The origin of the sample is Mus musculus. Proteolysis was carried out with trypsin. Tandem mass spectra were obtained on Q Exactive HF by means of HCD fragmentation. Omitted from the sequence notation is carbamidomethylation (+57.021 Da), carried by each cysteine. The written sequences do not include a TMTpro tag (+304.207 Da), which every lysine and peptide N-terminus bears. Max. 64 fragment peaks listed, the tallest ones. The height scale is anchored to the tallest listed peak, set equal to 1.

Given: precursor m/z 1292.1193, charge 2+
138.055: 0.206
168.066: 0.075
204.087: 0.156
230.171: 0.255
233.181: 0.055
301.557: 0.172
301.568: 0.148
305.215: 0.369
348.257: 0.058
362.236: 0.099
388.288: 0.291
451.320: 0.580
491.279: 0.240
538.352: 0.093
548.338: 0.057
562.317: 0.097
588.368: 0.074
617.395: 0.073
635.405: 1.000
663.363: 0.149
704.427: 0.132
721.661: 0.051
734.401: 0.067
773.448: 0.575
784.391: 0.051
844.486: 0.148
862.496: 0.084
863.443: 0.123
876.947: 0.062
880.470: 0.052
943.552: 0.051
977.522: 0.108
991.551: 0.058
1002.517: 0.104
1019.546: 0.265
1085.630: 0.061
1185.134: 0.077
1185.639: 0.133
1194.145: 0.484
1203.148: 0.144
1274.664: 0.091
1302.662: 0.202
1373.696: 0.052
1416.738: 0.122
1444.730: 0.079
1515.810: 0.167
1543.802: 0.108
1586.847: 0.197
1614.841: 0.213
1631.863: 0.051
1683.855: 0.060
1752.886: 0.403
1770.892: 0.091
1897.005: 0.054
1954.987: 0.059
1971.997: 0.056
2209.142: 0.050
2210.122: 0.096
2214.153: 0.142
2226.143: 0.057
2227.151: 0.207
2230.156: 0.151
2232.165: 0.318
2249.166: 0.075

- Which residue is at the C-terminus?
  K, that is, lysine.

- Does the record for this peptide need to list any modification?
  Yes, list phosphorylation on S15 and phosphorylation on S16.

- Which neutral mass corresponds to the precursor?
  2582.224 Da = 2 × (m/z − 1.00728).

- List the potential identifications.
  GEATAERPGEAAVAS[Phospho]S[Phospho]PSK - 0.99

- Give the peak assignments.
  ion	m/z
tag ion	305.215
b1	362.236
y1	451.320
b2	491.279
y2	538.352
b3	562.317
y3-H2O	617.395
y3	635.405
b4	663.363
y4-H3PO4	704.427
b5	734.401
y4-H2O	784.391
b6	863.443
a7	991.551
b7-NH3	1002.517
b7	1019.546
a10	1274.664
b10	1302.662
b11	1373.696
a12	1416.738
b12	1444.730
a13	1515.810
b13	1543.802
a14	1586.847
b14	1614.841
b15-H3PO4	1683.855

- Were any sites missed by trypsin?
  No, none.